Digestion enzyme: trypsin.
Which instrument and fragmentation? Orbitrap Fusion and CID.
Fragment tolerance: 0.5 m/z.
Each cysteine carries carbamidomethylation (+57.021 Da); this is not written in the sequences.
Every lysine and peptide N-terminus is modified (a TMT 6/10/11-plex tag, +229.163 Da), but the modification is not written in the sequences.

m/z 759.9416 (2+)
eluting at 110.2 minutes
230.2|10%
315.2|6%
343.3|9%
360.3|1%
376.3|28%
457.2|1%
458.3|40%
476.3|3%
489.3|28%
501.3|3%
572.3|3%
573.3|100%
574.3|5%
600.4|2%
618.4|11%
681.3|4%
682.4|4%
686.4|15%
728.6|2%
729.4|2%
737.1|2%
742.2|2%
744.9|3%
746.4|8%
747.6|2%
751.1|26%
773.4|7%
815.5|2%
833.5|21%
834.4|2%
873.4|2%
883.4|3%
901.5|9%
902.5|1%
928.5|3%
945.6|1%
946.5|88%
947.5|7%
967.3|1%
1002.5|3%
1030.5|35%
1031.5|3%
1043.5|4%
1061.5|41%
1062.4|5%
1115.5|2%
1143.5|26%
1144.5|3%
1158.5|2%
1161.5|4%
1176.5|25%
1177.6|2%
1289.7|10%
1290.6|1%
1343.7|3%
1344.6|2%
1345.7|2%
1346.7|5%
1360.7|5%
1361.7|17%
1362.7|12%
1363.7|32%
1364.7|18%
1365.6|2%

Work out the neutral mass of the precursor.
1517.869 Da; that is (m/z − 1.00728) times 2.

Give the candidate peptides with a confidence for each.
IDDLSQEIK 99%

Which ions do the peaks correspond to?
- y1, 376.3
- y2, 489.3
- y3, 618.4
- y4, 746.4
- y5, 833.5
- y6, 946.5
- y7, 1061.5
- y8, 1176.5
- b1, 343.3
- b2, 458.3
- b3, 573.3
- b4, 686.4
- b5, 773.4
- b6, 901.5
- b7, 1030.5
- b8, 1143.5
- y3-H2O, 600.4
- y4-NH3, 729.4
- y5-H2O, 815.5
- y6-H2O, 928.5
- y7-H2O, 1043.5
- y8-H2O, 1158.5
- b6-H2O, 883.4
- a1, 315.2
- a7, 1002.5
- a8, 1115.5
- prec-H2O 2+, 751.1
- b3 isotope, 574.3
- y5 isotope, 834.4
- b6 isotope, 902.5
- y6 isotope, 947.5
- b7 isotope, 1031.5
- y7 isotope, 1062.4
- b8 isotope, 1144.5
- y8 isotope, 1177.6